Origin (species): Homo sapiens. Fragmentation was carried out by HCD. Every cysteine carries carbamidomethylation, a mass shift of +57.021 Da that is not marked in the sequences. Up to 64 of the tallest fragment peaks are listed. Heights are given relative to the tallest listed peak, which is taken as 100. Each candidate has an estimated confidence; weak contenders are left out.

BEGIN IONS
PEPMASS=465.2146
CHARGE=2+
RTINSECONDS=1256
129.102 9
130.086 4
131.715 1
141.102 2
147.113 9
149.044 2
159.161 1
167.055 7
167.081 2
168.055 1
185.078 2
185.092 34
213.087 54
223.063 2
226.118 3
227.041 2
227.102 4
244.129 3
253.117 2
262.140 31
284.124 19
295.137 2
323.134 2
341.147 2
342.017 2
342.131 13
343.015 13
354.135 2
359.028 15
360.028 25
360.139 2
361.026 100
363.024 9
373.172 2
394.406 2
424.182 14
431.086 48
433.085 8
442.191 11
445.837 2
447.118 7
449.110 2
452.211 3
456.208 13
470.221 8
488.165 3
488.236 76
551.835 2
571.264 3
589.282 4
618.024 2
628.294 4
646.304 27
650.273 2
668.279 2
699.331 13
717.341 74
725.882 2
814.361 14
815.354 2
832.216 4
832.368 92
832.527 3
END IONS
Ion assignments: 147.113 is y_1 | 262.140 is y_2 | 488.236 is y_4 | 589.282 is y_5 | 646.304 is y_6 | 717.341 is y_7 | 832.368 is y_8 | 213.087 is b_2 | 284.124 is b_3 | 341.147 is b_4 | 442.191 is b_5 | 129.102 is y_1-H2O | 130.086 is y_1-NH3 | 244.129 is y_2-H2O | 373.172 is y_3-H2O | 470.221 is y_4-H2O | 628.294 is y_6-H2O | 699.331 is y_7-H2O | 814.361 is y_8-H2O | 323.134 is b_4-H2O | 424.182 is b_5-H2O | 650.273 is b_7-H2O | 185.092 is a_2 | 456.208 is prec-H2O++ | 227.102 is int PE | 342.131 is int PED
Interpretation: PDAGTPEDK 0.99
Modifications: none; Elemental formula: C38H60N10O17; Monoisotopic mass: 928.4138 Da; Precursor error: +0.9 ppm; Bonds covered: 7 of 8; Source protein: Sec1 family domain-containing protein 1 (SCFD1, Q8WVM8); Organism: Homo sapiens